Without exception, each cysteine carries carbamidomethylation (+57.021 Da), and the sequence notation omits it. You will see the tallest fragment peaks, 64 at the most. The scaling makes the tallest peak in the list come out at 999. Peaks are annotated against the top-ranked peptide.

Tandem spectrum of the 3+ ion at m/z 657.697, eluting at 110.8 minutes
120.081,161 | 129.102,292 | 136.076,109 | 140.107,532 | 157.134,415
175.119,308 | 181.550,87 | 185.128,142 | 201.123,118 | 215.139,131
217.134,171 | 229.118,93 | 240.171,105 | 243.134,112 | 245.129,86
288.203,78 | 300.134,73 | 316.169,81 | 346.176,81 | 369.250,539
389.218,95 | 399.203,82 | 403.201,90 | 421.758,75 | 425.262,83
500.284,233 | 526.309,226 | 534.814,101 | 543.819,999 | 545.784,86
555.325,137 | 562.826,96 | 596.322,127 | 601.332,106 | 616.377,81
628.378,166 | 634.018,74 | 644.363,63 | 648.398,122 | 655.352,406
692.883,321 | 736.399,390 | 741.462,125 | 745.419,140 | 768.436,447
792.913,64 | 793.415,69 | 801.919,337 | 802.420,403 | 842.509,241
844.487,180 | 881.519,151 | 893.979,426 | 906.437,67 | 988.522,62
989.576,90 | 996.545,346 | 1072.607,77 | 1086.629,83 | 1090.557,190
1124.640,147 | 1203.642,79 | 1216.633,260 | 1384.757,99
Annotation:
mz,ion
136.076,immonium Y
157.134,a_2
175.119,y_1
185.128,b_2
201.123,int. DI-CO
215.139,int. LE-CO
229.118,int. DI
243.134,int. LE
288.203,y_2
316.169,int. K[+56.0262]M
369.250,b_3
389.218,int. PYK
403.201,int. K[+56.0262]MS
425.262,y_3
526.309,y_4
545.784,b_9++
562.826,y_9++
596.322,y_14+++
634.018,y_15+++
644.363,y_10++
655.352,y_5
692.883,y_11++
736.399,y_12++
768.436,y_6
792.913,y_13-H2O++
793.415,y_13-H2O++ iso1
801.919,y_13++
802.420,y_13++ iso1
881.519,y_7
893.979,y_14++
996.545,y_8
1090.557,b_9
1124.640,y_9
1203.642,b_10
1384.757,y_11
Possible sequences: {"ALK[+56.0262]MSPYKDILETHLR": "good"}
Elemental formula: C89H147N23O25S | Monoisotopic mass: 1970.0659 Da | Bonds covered: 15 of 15 | Taxon: Homo sapiens | Neutral mass: 1970.069 Da | Residues the ladder does not order: none

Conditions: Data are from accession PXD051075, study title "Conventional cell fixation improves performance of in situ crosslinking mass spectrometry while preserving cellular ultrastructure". Species listed for the study: Escherichia coli and Homo sapiens. Sample details: strain: A549; material: cells; treatment: 4% formaldehyde fixation; dose: 1 mM labeling reagent; time: 30 min labeling; medium: Ham's F-12K with 10% FBS. Peptides were generated by digestion with trypsin. Measured on Orbitrap Eclipse (HCD).